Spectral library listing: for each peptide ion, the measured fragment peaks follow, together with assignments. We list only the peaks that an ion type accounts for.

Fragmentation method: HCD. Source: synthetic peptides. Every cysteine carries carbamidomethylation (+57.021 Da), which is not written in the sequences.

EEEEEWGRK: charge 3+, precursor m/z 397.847
x 458.219 rel 100 assignment y7-H2O++
x 467.225 rel 52 assignment y7++
x 241.082 rel 46 assignment b2-H2O+
x 393.698 rel 40 assignment y6-H2O++
x 329.177 rel 27 assignment y5-H2O++
x 402.703 rel 26 assignment y6++
x 360.235 rel 23 assignment y3+
x 522.741 rel 22 assignment y8-H2O++
x 273.661 rel 19 assignment y4++
x 546.315 rel 19 assignment y4+
x 338.182 rel 14 assignment y5++
x 159.092 rel 11 assignment Imm-W
x 259.092 rel 10 assignment b2+
x 231.097 rel 10 assignment a2+
x 675.357 rel 9 assignment y5+
x 531.746 rel 8 assignment y8++
x 370.124 rel 7 assignment b3-H2O+
x 180.621 rel 5 assignment y3++
x 265.148 rel 5 assignment y4-NH3++
x 129.102 rel 3 assignment y1-H2O+
x 147.113 rel 3 assignment y1+
x 388.135 rel 2 assignment b3+
x 343.209 rel 2 assignment y3-NH3+
x 342.225 rel 2 assignment y3-H2O+
x 130.086 rel 1 assignment y1-NH3+
x 499.169 rel 1 assignment b4-H2O+
x 303.213 rel 1 assignment y2+
x 804.397 rel 1 assignment y6+
Reliability: almost certain, 99%